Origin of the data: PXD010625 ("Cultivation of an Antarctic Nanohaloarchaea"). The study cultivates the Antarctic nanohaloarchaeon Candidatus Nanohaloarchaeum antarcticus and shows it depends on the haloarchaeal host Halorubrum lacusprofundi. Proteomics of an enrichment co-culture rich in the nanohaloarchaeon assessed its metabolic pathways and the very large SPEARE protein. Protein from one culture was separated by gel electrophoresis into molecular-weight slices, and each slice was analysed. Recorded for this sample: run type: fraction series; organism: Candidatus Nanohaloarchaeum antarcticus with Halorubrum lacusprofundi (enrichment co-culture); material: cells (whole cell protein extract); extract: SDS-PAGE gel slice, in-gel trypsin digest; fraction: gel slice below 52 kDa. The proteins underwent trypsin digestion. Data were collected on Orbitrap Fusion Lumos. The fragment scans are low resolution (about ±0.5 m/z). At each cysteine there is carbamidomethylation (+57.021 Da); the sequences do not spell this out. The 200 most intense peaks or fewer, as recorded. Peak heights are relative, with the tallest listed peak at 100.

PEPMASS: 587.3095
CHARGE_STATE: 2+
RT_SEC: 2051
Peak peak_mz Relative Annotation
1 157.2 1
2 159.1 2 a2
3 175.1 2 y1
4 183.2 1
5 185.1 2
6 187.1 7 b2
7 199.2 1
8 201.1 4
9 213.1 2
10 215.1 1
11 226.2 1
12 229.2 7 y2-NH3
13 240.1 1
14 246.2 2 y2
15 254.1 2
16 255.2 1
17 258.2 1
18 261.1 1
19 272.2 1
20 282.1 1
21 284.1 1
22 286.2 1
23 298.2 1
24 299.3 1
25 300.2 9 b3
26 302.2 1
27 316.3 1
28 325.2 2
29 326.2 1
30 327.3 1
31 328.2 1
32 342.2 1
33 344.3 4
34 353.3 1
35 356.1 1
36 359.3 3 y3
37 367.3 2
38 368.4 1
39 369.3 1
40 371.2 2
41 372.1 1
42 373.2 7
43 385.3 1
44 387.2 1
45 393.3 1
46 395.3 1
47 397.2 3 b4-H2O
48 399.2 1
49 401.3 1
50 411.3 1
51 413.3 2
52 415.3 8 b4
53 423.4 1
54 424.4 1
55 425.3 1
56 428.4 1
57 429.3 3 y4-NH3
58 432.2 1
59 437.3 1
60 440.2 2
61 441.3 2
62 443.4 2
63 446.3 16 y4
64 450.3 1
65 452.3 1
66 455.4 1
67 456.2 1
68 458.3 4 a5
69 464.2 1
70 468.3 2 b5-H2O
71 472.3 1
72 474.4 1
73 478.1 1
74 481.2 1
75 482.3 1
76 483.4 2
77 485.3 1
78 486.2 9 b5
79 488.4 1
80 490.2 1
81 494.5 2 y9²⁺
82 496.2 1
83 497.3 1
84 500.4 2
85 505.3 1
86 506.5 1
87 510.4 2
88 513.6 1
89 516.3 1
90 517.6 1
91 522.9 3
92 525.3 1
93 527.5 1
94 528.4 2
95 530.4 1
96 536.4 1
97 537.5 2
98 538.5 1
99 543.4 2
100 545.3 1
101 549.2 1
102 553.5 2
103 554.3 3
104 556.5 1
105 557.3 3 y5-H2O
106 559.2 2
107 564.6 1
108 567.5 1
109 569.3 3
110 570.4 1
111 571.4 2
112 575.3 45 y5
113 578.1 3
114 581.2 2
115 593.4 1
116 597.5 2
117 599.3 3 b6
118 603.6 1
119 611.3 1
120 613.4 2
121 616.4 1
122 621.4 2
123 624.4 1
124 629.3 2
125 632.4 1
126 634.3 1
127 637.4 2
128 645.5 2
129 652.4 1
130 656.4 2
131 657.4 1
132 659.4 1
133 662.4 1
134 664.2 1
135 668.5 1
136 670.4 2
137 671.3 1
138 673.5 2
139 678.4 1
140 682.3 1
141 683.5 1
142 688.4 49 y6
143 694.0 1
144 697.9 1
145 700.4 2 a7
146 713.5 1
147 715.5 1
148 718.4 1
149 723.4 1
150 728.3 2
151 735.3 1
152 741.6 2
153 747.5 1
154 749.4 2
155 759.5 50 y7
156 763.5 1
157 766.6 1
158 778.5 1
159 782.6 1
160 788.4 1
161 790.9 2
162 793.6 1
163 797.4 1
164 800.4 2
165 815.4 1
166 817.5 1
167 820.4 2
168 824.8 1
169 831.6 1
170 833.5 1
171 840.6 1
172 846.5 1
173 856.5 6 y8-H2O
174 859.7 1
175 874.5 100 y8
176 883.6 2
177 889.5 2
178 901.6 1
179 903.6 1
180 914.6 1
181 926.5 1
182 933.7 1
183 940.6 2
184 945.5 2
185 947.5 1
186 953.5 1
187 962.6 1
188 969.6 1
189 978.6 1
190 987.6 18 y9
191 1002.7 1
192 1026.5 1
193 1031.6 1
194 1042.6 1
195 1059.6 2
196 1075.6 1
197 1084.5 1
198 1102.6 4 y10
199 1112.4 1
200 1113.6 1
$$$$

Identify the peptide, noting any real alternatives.
ADIDALESLAR
Conf.: near certain, 99%

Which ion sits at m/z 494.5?
Peak at m/z 494.5, assigned y9²⁺: the last 9 residues (IDALESLAR), charge 2+.